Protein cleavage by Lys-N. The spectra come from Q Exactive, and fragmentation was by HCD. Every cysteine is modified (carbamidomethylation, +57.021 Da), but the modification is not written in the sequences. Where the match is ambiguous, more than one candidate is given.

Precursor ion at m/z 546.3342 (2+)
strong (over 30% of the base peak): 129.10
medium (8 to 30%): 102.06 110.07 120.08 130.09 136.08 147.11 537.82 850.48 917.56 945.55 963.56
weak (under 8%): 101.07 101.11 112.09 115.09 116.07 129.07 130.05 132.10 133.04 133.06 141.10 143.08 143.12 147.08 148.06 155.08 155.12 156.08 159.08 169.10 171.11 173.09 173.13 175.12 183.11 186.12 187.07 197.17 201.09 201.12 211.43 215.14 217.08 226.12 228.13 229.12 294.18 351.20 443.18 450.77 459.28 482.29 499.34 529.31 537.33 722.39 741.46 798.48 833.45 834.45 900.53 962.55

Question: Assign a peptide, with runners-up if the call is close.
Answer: KITRIEGFK - 0.99

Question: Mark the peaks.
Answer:
ion	m/z
y1	147.11
y2	294.18
y3	351.20
y7	850.48
y8	963.56
y8²⁺	482.29
b4	499.34
b6	741.46
b7	798.48
b8	945.55
y1-H2O	129.10
y1-NH3	130.09
y7-NH3	833.45
a1	101.11
a8	917.56
p-H2O²⁺	537.33
p-NH3²⁺	537.82
imm(E)	102.06
imm(R-NH3)	112.09
imm(F)	120.08

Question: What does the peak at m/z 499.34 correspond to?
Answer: m/z: 499.34 | Ion: b4 | Description: the first 4 residues (KITR), charge 1+

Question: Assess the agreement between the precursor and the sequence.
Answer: The calculated m/z comes out at 546.3322, for an error of +3.6 ppm.

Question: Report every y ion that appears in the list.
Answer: y1, y2, y3, y7 and y8.

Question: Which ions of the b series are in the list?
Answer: b4, b6, b7 and b8.